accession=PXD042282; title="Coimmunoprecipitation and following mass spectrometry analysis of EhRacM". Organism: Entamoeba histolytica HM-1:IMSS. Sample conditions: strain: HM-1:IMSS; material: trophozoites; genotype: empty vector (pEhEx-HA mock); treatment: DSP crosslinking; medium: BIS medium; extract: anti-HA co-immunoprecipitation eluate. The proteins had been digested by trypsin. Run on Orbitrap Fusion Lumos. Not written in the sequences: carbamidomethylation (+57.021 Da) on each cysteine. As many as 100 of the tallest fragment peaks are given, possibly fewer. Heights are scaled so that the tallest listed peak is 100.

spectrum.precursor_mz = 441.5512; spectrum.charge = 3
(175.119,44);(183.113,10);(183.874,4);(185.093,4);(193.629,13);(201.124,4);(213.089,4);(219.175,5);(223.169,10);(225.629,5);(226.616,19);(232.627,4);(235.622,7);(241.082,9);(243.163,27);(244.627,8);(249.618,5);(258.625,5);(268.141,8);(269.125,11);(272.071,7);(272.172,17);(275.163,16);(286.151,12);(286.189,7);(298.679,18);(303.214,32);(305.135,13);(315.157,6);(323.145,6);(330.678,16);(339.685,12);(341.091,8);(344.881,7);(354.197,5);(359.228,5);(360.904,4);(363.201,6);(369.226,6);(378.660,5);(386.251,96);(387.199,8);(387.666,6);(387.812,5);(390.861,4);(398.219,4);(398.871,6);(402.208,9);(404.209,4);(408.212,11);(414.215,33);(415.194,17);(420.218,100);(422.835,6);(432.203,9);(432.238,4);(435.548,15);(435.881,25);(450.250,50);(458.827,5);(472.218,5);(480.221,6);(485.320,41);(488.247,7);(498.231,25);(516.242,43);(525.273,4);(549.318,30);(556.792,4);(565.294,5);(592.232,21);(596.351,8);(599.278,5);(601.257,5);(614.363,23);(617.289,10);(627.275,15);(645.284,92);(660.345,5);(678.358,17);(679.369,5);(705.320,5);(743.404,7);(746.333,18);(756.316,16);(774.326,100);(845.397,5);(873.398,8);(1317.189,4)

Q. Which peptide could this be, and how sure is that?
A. ERETEEVM(+15.99)KR (99%)

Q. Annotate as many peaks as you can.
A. 175.119 [y1+]; 303.214 [y2+]; 450.250 [y3+]; 225.629 [y3++]; 549.318 [y4+]; 275.163 [y4++]; 678.358 [y5+]; 339.685 [y5++]; 404.209 [y6++]; 286.151 [b2+]; 415.194 [b3+]; 516.242 [b4+]; 258.625 [b4++]; 645.284 [b5+]; 323.145 [b5++]; 774.326 [b6+]; 387.666 [b6++]; 873.398 [b7+]; 286.189 [y2-NH3+]; 386.251 [y3-CH4SO+]; 432.238 [y3-H2O+]; 193.629 [y3-CH4SO++]; 485.320 [y4-CH4SO+]; 243.163 [y4-CH4SO++]; 614.363 [y5-CH4SO+]; 660.345 [y5-H2O+]; 330.678 [y5-H2O++]; 743.404 [y6-CH4SO+]; 268.141 [b2-H2O+]; 269.125 [b2-NH3+]; 498.231 [b4-H2O+]; 249.618 [b4-H2O++]; 627.275 [b5-H2O+]; 756.316 [b6-H2O+]; 378.660 [b6-H2O++]; 387.199 [a3+]; 488.247 [a4+]; 617.289 [a5+]; 746.333 [a6+]; 845.397 [a7+]; 420.218 [precursor-CH4SO+++]; 435.548 [precursor-H2O+++]

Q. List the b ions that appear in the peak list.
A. b2, b3, b4, b5, b6 and b7.